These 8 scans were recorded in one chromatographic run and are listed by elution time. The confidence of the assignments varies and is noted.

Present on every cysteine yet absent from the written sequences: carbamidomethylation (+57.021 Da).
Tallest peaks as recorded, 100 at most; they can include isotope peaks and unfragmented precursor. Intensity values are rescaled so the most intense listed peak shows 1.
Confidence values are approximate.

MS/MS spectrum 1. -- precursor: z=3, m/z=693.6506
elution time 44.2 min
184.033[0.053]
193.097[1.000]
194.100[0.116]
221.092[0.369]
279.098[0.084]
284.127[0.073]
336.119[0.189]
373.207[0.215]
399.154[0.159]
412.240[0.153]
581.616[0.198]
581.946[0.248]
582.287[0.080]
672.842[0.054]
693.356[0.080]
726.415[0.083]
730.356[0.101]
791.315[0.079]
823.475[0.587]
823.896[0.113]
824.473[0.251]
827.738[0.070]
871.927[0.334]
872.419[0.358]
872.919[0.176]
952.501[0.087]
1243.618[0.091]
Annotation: 193.097 -> a2; 194.100 -> a2 13C; 221.092 -> b2; 279.098 -> internal YD; 336.119 -> b3; 373.207 -> y3; 399.154 -> internal DPGE; 412.240 -> y7^2; 581.616 -> y15^3; 581.946 -> y15^3 13C; 672.842 -> y11^2; 726.415 -> y6; 730.356 -> y12^2; 823.475 -> y7; 824.473 -> y7 13C; 871.927 -> y15^2; 952.501 -> y8; 1243.618 -> y10
ID: GYDPGEDTYQEPPKQPEK selected as M+1 (prob. 0.99)
Protein: Aconitate hydratase, mitochondrial (BV898_13233, A0A1W0WBG3); Protein's organism: Hypsibius exemplaris

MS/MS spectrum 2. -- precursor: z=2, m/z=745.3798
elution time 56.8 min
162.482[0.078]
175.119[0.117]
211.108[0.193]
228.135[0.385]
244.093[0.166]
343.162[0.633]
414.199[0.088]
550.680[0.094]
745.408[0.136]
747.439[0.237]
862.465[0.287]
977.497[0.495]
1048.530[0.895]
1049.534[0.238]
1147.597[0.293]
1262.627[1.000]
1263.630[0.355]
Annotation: 175.119 -> y1; 211.108 -> b2-NH3; 228.135 -> b2; 244.093 -> internal QD; 343.162 -> b3; 414.199 -> internal QDVA; 747.439 -> y7; 862.465 -> y8; 977.497 -> y9; 1048.530 -> y10; 1049.534 -> y10 13C; 1147.597 -> y11; 1262.627 -> y12; 1263.630 -> y12 13C
ID: VQDVADN[+0.9840]GTTTLVR (prob. 0.99)
Protein: non-specific serine/threonine protein kinase (BV898_12391, A0A1W0WDR4); Protein's organism: Hypsibius exemplaris

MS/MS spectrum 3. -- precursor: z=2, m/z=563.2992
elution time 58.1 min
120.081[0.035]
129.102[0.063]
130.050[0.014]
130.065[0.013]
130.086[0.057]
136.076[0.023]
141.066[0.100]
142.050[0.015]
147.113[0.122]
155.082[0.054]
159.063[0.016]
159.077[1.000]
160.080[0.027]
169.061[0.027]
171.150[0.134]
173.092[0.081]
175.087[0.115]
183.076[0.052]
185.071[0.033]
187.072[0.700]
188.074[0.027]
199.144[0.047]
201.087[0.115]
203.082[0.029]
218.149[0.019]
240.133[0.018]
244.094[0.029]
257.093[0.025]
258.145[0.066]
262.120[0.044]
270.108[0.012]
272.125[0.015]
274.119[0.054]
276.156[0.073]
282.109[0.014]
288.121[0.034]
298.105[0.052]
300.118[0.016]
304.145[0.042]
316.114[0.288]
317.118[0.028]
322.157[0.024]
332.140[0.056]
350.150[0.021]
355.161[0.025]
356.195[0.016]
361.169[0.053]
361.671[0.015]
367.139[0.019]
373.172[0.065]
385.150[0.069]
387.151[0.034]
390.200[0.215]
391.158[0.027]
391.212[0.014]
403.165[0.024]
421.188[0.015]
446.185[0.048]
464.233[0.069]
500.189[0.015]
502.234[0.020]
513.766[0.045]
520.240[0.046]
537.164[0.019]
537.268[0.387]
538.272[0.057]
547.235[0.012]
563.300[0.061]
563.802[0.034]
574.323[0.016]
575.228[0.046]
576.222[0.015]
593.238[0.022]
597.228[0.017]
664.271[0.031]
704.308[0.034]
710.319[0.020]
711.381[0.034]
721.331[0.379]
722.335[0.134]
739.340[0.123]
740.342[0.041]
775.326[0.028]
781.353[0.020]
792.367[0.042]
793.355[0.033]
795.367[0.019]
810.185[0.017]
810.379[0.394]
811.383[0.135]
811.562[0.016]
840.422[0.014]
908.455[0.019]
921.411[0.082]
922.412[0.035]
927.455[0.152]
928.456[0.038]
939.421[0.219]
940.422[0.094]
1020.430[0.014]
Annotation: 129.102 -> y1-H2O; 130.086 -> y1-NH3; 147.113 -> y1; 171.150 -> a2; 199.144 -> b2; 218.149 -> y2; 356.195 -> y6^2; 464.233 -> y8^2; 513.766 -> y9^2; 563.300 -> precursor^2; 563.802 -> precursor^2 13C; 574.323 -> y5; 711.381 -> y6; 795.367 -> b7; 840.422 -> y7; 908.455 -> b8; 927.455 -> y8; 928.456 -> y8 13C
ID: VVSEHQDLAK (prob. 0.90)
Protein: Apolipoprotein B-100 (BV898_00099, A0A1W0XEP6); Protein's organism: Hypsibius exemplaris; Peptide ends: one end was not made by the enzyme

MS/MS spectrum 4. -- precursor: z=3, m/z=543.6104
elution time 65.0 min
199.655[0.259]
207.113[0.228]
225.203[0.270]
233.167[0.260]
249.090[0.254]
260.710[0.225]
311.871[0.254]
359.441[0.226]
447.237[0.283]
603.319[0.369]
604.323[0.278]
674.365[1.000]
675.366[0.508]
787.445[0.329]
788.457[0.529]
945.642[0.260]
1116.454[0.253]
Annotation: 249.090 -> b2; 447.237 -> y3; 603.319 -> y5; 604.323 -> y5 13C; 674.365 -> y6; 675.366 -> y6 13C; 787.445 -> y7
ID: M[+15.9949]TTVQTYIAGVHYK selected as M+1 (prob. 0.90)

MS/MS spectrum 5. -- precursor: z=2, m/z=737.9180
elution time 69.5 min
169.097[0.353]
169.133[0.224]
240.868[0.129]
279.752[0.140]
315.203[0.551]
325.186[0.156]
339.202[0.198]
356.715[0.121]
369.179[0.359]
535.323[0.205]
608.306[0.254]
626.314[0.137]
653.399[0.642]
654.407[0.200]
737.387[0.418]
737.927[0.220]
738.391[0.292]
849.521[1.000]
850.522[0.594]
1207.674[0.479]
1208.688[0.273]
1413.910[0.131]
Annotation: 169.097 -> b2; 315.203 -> y3; 325.186 -> b4; 339.202 -> internal PGAL; 369.179 -> internal PVGD; 535.323 -> internal PVPGAL; 608.306 -> b7-H2O; 626.314 -> b7; 653.399 -> y7; 654.407 -> y7 13C; 849.521 -> y9; 850.522 -> y9 13C; 1207.674 -> y13
ID: APVGDSVPVPGALPAK (prob. 0.90)
Protein: Mitochondrial 2-oxoglutarate/malate carrier protein (BV898_06584, A0A1W0WVW3); Protein's organism: Hypsibius exemplaris

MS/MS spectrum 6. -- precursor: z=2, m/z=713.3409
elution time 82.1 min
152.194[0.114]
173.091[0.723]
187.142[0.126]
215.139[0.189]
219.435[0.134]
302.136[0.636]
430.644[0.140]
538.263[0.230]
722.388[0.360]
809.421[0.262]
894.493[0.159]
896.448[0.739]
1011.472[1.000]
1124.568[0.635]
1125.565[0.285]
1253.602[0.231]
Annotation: 173.091 -> b2; 302.136 -> b3; 538.263 -> y4; 722.388 -> y6; 809.421 -> y7; 896.448 -> y8; 1011.472 -> y9; 1124.568 -> y10; 1125.565 -> y10 13C; 1253.602 -> y11
ID: TAELDSSALDTFR (prob. 0.90)
Protein: MICOS complex subunit MIC60 (BV898_18084, A0A9X6NJD8); Protein's organism: Hypsibius exemplaris

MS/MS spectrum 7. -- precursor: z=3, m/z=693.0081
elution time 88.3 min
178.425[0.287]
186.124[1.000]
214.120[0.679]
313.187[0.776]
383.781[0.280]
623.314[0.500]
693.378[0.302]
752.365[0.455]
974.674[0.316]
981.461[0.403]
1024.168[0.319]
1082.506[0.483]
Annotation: 186.124 -> a2; 214.120 -> b2; 313.187 -> b3; 623.314 -> y5; 752.365 -> y6; 981.461 -> y9; 1082.506 -> y10
ID: NVVVFYGSQTGTAEEFATR selected as M+1 (prob. 0.90)
Protein: NADPH--cytochrome P450 reductase (BV898_00851, A0A1W0XCT1); Protein's organism: Hypsibius exemplaris

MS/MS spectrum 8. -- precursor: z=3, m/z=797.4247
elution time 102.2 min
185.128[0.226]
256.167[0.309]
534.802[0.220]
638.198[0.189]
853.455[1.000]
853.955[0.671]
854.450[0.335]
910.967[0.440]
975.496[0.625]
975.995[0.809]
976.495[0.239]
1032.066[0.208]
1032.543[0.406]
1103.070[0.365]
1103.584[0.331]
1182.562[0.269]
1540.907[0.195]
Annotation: 185.128 -> b2; 256.167 -> b3; 853.455 -> y15^2; 853.955 -> y15^2 13C; 854.450 -> y15^2 13C2; 910.967 -> y16^2; 975.496 -> y17^2; 975.995 -> y17^2 13C; 976.495 -> y17^2 13C2; 1103.070 -> y20^2
ID: AIAAIEDPAEVFVISSRPYGQR selected as M+1 (prob. 0.60)

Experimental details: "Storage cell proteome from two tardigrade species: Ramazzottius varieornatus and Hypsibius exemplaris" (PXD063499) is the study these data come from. Organisms in this study: Ramazzottius varieornatus and Hypsibius exemplaris. Storage cells from 100 starved adults per replicate isolated in HBSS, filtered (35 µm), processed with iST kit (lysis, trypsin digestion); nanoLC C18 120 min gradient, Orbitrap Exploris 480 with FAIMS (CV -45/-60), DDA HCD. Conditions of this sample: material: storage cells; treatment: starved 48 h. Digested with trypsin. How were the spectra acquired? On Orbitrap Exploris 480, using HCD.